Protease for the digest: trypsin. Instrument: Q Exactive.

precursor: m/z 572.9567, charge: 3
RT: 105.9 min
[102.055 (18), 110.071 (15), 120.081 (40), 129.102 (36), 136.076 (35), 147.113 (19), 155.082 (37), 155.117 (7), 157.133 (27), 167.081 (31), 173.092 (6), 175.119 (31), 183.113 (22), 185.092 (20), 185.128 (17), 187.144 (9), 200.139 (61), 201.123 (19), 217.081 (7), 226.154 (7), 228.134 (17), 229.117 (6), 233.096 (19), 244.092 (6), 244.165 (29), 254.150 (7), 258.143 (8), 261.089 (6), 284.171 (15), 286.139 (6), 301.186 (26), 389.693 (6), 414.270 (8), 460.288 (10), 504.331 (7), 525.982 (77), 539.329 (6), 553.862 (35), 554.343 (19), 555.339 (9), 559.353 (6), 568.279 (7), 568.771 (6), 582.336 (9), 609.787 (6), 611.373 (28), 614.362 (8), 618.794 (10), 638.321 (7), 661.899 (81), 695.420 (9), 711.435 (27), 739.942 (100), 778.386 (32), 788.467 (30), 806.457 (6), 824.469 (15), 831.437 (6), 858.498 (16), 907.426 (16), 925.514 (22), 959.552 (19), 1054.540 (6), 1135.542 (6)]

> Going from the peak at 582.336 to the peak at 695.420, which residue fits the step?
Observed 113.084, residue mass 113.084, matched to leucine or isoleucine (L/I).

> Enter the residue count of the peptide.
Residue count: 15.

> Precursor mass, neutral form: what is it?
From (m/z − 1.00728) × 3 we get 1715.848 Da.

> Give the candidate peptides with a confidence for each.
NLSSFNETELANLHK 0.99

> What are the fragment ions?
200.14	a2+
120.08	imm. F
129.10	y1-H2O+
925.51	y8+
147.11	y1+
102.06	imm. E
228.13	b2+
284.17	y2+
110.07	imm. H
824.47	y7+
695.42	y6+
582.34	y5+
806.46	y7-H2O+
1054.54	y9+
1135.54	b10+